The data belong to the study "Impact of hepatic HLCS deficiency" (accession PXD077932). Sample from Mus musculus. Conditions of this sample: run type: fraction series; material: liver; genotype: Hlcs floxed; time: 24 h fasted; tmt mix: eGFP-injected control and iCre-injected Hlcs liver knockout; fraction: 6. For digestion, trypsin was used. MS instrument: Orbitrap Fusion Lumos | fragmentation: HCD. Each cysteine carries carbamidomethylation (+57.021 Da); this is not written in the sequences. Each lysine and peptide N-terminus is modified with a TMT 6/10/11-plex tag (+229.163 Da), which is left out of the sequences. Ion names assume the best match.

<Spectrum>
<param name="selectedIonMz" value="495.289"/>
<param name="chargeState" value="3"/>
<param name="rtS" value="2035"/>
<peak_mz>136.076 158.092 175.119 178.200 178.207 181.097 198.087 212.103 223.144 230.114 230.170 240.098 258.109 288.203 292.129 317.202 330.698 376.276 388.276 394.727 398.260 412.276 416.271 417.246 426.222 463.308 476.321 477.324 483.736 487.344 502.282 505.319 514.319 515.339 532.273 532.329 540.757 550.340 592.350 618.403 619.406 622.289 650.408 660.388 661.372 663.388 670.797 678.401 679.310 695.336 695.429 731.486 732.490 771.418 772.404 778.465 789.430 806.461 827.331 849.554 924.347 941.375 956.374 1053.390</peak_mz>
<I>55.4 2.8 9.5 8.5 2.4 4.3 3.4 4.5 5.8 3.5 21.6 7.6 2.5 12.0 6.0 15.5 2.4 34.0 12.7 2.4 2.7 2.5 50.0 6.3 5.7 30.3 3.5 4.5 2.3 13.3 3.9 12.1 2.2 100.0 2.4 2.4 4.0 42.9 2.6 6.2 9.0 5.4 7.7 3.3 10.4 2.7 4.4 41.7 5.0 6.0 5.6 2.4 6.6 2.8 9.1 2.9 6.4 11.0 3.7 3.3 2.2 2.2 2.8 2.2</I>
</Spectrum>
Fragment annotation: 376.276 y1 | 463.308 y2 | 550.340 y3 | 317.202 b1 | 416.271 b2 | 515.339 b3 | 678.401 b4 | 806.461 b5 | 532.329 y3-H2O | 661.372 y4-NH3 | 330.698 y4-H2O^2 | 394.727 y5-H2O^2 | 398.260 b2-H2O | 660.388 b4-H2O | 789.430 b5-NH3 | 388.276 a2 | 487.344 a3 | 650.408 a4 | 778.465 a5 | 292.129 internal-YQ | 136.076 Y immonium | 230.170 whole tag
Potential peptides:
* SVVYQQSSK [0.99]
Share of listed intensity explained: 70%
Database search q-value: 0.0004
Neutral mass: 1482.845 Da
Residues whose order the peaks leave open: none